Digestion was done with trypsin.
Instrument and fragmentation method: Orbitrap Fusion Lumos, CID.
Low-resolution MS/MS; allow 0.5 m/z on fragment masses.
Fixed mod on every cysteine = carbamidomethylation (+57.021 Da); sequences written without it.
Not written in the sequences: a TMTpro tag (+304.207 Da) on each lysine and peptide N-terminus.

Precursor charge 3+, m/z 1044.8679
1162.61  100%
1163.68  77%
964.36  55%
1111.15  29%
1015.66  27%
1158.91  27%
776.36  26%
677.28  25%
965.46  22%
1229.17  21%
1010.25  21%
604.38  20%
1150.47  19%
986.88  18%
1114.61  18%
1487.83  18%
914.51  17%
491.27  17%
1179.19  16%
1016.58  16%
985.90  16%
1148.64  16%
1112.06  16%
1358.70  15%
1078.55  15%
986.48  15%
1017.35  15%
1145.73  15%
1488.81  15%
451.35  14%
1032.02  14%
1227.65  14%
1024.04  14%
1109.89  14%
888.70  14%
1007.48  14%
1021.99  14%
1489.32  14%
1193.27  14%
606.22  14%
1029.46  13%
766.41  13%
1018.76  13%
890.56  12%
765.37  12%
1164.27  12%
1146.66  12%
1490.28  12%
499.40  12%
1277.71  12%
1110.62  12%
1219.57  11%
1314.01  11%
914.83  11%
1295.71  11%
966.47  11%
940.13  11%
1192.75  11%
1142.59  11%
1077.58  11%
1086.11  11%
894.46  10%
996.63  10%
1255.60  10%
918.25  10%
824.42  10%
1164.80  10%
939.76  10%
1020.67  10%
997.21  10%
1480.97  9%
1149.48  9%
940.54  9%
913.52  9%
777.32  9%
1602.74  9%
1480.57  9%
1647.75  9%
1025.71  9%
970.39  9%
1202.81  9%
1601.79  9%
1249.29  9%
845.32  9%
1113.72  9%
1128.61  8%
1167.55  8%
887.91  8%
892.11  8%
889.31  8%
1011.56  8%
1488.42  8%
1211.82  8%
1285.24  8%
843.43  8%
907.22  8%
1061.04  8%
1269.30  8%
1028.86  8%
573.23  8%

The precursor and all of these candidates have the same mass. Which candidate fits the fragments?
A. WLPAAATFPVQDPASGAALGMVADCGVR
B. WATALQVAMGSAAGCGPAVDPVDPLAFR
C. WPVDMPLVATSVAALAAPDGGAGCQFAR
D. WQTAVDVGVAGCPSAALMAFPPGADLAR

(A)

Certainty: 0.99
Annotation:
  606.22 y5
  677.28 y6
  776.36 y7
  907.22 y8
  964.36 y9
  1077.58 y10
  1148.64 y11
  1219.57 y12
  766.41 y16²⁺
  887.91 y18²⁺
  985.90 y20²⁺
  1145.73 y23²⁺
  604.38 b2
  843.43 b5
  914.51 b6
  1015.66 b7
  1162.61 b8
  1358.70 b10
  1601.79 b12
  1028.86 b18²⁺
  1113.72 b20²⁺
  1179.19 b21²⁺
  491.27 y4 or b1
  777.32 y7 isotope
  965.46 y9 isotope
  1016.58 b7 isotope
  1149.48 y11 isotope
  1163.68 b8 isotope
  1602.74 b12 isotope